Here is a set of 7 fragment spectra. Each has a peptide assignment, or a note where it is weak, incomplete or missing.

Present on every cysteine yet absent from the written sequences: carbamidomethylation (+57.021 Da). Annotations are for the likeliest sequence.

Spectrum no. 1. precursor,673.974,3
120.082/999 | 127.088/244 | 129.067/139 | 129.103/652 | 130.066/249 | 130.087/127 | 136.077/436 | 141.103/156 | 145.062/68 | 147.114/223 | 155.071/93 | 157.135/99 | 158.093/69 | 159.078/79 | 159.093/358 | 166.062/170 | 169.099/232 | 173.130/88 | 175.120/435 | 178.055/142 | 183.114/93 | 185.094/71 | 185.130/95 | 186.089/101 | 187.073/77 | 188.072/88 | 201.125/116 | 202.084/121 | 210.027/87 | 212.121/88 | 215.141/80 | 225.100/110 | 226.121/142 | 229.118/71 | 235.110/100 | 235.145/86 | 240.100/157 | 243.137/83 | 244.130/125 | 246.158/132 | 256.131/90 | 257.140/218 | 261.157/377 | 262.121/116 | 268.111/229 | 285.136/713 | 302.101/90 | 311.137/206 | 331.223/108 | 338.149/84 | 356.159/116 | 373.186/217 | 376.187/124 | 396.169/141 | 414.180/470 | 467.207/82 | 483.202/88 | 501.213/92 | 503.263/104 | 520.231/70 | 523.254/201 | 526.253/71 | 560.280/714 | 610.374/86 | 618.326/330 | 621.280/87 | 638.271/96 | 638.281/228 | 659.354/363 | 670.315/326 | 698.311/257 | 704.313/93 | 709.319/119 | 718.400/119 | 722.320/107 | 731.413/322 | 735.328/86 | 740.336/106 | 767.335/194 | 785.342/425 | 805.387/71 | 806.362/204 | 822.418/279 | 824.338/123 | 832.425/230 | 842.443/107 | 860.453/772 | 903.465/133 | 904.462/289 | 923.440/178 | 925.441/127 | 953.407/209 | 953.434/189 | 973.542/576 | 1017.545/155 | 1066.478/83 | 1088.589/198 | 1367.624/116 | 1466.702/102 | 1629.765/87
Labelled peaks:
120.08  Imm-F
285.14  b2
129.10  y1-18
414.18  b3
785.34  b6
261.16  y2
670.32  a5
698.31  b5
638.28  y5
147.11  y1
257.14  a2
523.25  y4
767.34  b6-18
953.43  b8
396.17  b3-18
130.09  y1-17
925.44  a8
244.13  y2-17
376.19  y3
824.34  y7
709.32  y6
501.21  EFHS internal
256.13  SPA internal
302.10  DAD internal
1066.48  y9
526.25  PALED internal
Best hit: FHEFHSPALEDADFDNK with an M+1 precursor (very likely)
Modified residues: none; Elemental formula: C91H123N23O30; Calculated monoisotopic mass: 2017.8806 Da; Neutral mass: 2018.900 Da (M+1 peak); Order not shown by the fragments: F1-H2, F4-H5, P7-A8, L9-E10

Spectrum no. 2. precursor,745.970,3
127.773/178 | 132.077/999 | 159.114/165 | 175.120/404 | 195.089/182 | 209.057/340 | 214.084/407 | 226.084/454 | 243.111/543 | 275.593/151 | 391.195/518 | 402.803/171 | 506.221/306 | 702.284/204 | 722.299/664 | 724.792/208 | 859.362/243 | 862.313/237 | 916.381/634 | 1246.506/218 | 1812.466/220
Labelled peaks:
722.30  y6
916.38  y8
243.11  b2
391.20  y3
226.08  b2-17
175.12  y1
506.22  y4
859.36  y7
1246.51  y11
724.79  y13^2
195.09  GH internal
Best hit: NQGSSVSQDSDSQGHSEDSER (very likely)
Modified residues: none; Elemental formula: C83H130N30O43; Calculated monoisotopic mass: 2234.8908 Da; Protein: Filaggrin (FLG, P20930); Species: Homo sapiens; Neutral mass: 2234.888 Da; Order not shown by the fragments: N1-Q2, G3-Q8, D9-S10, D11-Q13, S16-E17, S19-E20

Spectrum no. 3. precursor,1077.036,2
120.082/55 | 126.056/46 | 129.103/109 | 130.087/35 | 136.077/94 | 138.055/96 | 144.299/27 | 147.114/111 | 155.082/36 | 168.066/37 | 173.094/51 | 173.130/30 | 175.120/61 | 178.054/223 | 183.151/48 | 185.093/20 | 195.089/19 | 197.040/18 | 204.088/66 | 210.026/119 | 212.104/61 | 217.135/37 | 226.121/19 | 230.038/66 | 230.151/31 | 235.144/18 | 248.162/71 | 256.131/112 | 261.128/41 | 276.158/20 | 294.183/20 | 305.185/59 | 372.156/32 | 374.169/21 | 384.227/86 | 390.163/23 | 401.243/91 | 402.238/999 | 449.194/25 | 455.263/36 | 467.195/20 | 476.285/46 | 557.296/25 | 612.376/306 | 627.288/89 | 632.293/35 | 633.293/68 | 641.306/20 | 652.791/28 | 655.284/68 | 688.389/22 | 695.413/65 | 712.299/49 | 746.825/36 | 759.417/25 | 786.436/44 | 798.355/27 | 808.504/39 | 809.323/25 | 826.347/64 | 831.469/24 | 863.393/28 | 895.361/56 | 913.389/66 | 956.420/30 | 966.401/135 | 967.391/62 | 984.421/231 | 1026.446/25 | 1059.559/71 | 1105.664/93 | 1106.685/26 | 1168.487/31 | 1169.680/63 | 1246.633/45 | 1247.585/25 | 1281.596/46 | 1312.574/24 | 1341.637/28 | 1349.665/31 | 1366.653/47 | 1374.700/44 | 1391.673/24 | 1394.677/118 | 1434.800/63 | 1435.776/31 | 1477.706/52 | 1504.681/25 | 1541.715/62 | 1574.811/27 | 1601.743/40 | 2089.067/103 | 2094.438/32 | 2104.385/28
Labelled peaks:
402.24  y4
612.38  y6
984.42  b10
966.40  b10-18
1394.68  b14
256.13  SAP internal
147.11  y1
129.10  y1-18
1105.66  y11-64
627.29  a6
384.23  y4-18
248.16  y2
655.28  b6
913.39  b9
695.41  y7-64
826.35  b8
1169.68  y11
1434.80  y15-64
1541.72  b15
967.39  b10-17
305.19  y3
895.36  b9-18
1477.71  b15-64
712.30  b7
1281.60  b13
261.13  LM[Oxidation] internal
808.50  y8-64
155.08  PG internal
130.09  y1-17
632.29  b13-18^2
372.16  b4-18
1168.49  b12
230.15  y2-18
956.42  a10
798.36  a8
759.42  y7
809.32  b8-17
390.16  b4
641.31  b13^2
185.09  PS internal
195.09  HG internal
Best hit: TSNSQHGNSAPSLLM[Oxidation]PLPGTK (near certain)
Modified residues: oxidation on M15; Elemental formula: C90H149N27O32S; Calculated monoisotopic mass: 2152.0583 Da; Protein: Synergin gamma (SYNRG, Q9UMZ2); Species: Homo sapiens; Neutral mass: 2152.057 Da; Order not shown by the fragments: T1-S4, Q5-H6, P11-S12, P16-L17

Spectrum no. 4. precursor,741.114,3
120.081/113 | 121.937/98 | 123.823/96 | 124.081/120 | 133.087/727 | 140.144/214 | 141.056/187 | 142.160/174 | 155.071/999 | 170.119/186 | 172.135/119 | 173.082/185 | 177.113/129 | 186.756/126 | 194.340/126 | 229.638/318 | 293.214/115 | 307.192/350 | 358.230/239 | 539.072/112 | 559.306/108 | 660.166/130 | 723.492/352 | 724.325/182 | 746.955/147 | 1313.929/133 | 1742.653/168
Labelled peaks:
358.23  y6^2
746.96  y13^2
120.08  Imm-F
Best hit: M[Oxidation]LLELIPLLGIHFVLRTAR (toss-up)
Neutral mass: 2220.320 Da

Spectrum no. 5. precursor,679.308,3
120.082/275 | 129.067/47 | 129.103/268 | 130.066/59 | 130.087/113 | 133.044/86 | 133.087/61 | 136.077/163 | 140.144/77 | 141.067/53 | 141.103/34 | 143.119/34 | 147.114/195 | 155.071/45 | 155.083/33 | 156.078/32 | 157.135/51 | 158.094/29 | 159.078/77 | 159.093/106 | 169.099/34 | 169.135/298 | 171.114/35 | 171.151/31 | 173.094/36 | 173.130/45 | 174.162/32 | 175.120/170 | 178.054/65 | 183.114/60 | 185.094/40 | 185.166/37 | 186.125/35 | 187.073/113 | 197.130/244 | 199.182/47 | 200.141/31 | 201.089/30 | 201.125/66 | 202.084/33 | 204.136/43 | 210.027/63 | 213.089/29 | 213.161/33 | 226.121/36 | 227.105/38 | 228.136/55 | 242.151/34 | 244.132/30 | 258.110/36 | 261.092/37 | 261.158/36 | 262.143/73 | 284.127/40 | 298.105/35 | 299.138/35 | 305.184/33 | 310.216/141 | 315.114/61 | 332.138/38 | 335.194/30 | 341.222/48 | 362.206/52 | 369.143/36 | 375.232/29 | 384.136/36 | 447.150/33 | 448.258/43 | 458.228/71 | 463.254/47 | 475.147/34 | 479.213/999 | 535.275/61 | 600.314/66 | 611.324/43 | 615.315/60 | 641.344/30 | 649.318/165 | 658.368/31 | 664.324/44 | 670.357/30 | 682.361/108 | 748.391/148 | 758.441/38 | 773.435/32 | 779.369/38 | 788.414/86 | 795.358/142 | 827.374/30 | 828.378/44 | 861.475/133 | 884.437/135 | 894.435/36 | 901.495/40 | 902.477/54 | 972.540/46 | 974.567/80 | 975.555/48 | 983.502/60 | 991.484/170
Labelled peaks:
129.10  y1-18
147.11  y1
991.48  y9
795.36  y7
130.09  y1-17
159.09  y3-18^2
133.04  Imm-C(cam)
458.23  b4
201.13  b2
535.28  y5
183.11  b2-18
173.13  a2
664.32  y6
894.44  y8
335.19  y3
Best hit: VTEQPGCCLPVMEAESTK (very likely)
Modified residues: only the fixed ones; Elemental formula: C83H138N22O31S3; Calculated monoisotopic mass: 2034.9060 Da; Protein: AP-4 complex subunit epsilon-1 (AP4E1, Q9UPM8); Species: Homo sapiens; Neutral mass: 2034.902 Da; Order not shown by the fragments: V1-T2, E3-Q4, P5-L9, A14-E15, S16-T17

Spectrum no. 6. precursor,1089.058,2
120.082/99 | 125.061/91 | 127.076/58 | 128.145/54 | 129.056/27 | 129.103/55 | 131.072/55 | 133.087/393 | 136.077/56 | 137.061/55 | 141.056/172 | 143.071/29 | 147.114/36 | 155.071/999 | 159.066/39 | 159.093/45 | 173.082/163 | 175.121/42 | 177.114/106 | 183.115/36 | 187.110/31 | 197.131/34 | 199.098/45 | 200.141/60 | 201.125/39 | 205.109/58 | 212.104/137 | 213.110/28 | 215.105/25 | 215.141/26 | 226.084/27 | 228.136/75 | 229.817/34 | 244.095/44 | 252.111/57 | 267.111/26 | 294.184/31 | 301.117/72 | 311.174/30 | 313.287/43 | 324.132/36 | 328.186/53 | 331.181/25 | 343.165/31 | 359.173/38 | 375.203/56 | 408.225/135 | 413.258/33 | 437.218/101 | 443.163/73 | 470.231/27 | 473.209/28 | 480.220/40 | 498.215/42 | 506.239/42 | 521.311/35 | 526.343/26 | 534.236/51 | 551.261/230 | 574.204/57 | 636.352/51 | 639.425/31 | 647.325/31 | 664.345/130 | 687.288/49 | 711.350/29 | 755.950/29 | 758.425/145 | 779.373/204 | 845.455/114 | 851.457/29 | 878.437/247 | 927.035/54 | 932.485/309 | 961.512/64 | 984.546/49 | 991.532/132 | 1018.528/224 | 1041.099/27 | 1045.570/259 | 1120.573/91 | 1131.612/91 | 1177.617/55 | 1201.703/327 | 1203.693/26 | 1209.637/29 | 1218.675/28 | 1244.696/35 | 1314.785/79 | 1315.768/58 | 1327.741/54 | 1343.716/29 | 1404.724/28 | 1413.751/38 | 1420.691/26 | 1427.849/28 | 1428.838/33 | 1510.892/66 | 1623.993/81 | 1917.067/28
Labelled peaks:
1018.53  y9
408.23  y3
120.08  Imm-F
1131.61  y10
961.51  y8
129.10  y1-18
1327.74  y12-64
147.11  y1
1244.70  y11
521.31  y4
294.18  y2
Best hit: ATNEGLSLM[Oxidation]LIGPEDVINFK (very likely)
Modified residues: oxidation on M9; Elemental formula: C96H157N23O32S; Calculated monoisotopic mass: 2176.1086 Da; Protein: ATP-dependent RNA helicase DDX24 (DDX24, Q9GZR7); Species: Homo sapiens; Neutral mass: 2176.101 Da; Order not shown by the fragments: A1-M9, P13-V16

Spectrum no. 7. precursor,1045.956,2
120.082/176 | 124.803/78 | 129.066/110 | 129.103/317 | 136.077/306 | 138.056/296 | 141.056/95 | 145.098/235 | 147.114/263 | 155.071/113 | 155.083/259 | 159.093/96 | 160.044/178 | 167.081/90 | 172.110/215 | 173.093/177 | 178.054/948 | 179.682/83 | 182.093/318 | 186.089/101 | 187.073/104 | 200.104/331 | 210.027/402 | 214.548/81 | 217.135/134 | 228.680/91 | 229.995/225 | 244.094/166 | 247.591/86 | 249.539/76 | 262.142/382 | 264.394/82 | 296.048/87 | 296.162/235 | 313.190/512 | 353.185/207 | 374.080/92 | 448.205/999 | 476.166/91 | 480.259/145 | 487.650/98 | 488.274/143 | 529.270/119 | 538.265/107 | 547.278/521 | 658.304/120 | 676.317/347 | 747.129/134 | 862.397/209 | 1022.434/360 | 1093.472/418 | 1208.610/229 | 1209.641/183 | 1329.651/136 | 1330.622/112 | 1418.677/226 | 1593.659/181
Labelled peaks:
448.21  y4
547.28  y5
313.19  b3
1093.47  y9
262.14  y2
1022.43  y8
676.32  y6
200.10  b2
182.09  b2-18
129.10  y1-18
147.11  y1
296.16  b3-17
172.11  a2
862.40  y7
353.19  b4-17
1593.66  y14
244.09  GGE internal
480.26  b5-18
658.30  y6-18
529.27  y5-18
538.27  b6-17
187.07  GE internal
186.09  GQ internal
159.09  Imm-W
476.17  CWE internal
Best hit: QALGQGGEEQACWEVGEDK (near certain)
Modified residues: only the fixed ones; Elemental formula: C86H131N25O34S; Calculated monoisotopic mass: 2089.9011 Da; Protein: Rho GTPase-activating protein 30 (ARHGAP30, Q7Z6I6); Species: Homo sapiens; Neutral mass: 2089.897 Da; Order not shown by the fragments: Q1-A2, G4-Q5, G6-Q10, G16-E17

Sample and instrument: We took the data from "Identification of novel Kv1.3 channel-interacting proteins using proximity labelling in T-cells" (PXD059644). Sampled organism(s): Homo sapiens. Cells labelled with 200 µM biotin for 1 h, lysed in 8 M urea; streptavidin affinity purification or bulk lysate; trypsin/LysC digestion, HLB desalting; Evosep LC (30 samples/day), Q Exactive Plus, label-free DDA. Digested with trypsin. Where isotope peaks gave a fragment's charge, it was converted to its singly charged m/z.